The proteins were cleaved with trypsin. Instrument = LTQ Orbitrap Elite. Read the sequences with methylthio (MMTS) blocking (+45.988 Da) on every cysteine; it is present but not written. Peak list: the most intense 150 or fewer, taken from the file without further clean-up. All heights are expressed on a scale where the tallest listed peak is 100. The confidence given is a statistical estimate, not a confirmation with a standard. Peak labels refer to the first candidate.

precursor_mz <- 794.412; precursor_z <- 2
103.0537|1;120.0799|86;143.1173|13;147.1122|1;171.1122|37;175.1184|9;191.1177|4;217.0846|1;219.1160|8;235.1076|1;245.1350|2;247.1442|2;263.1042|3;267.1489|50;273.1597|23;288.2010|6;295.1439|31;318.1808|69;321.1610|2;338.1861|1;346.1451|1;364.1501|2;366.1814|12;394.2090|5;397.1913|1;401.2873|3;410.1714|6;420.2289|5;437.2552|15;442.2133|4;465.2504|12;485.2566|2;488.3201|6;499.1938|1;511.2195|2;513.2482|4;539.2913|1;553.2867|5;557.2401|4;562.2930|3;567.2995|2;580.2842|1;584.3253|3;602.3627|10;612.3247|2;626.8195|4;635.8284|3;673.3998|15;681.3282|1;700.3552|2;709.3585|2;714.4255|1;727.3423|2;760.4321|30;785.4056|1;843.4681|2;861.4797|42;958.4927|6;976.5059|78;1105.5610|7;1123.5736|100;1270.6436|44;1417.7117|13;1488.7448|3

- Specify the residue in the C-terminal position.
  It is arginine (R).

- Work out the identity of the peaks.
  immonium F (120.0799) | a2 (143.1173) | b2 (171.1122) | y1 (175.1184) | FD-CO internal (235.1076) | FD internal (263.1042) | FF-CO internal (267.1489) | y2 (288.2010) | FF internal (295.1439) | b3 (318.1808) | FDT internal (364.1501) | AFF internal (366.1814) | y3 (401.2873) | FFD internal (410.1714) | a4 (437.2552) | FFF internal (442.2133) | b4 (465.2504) | y4 (488.3201) | FFDT internal (511.2195) | AFFF internal (513.2482) | y10-H2O++ (553.2867) | FFFD internal (557.2401) | y10++ (562.2930) | a5 (584.3253) | y5 (602.3627) | b5 (612.3247) | y11-H2O++ (626.8195) | y11++ (635.8284) | y6 (673.3998) | y12-H2O++ (700.3552) | y12++ (709.3585) | b6 (727.3423) | y7 (760.4321) | parent-H2O++ (785.4056) | y8-H2O (843.4681) | y8 (861.4797) | y9-H2O (958.4927) | y9 (976.5059) | y10-H2O (1105.5610) | y10 (1123.5736) | y11 (1270.6436) | y12 (1417.7117) | y13 (1488.7448)

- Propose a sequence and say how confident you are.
  VAFFFDTSANSLLR - 99%

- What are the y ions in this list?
  y1, y2, y3, y4, y5, y6, y7, y8, y9, y10, y11, y12 and y13.

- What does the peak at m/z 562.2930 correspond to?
  m/z 562.2930, ion y10++, the last 10 residues (FDTSANSLLR), charge 2+.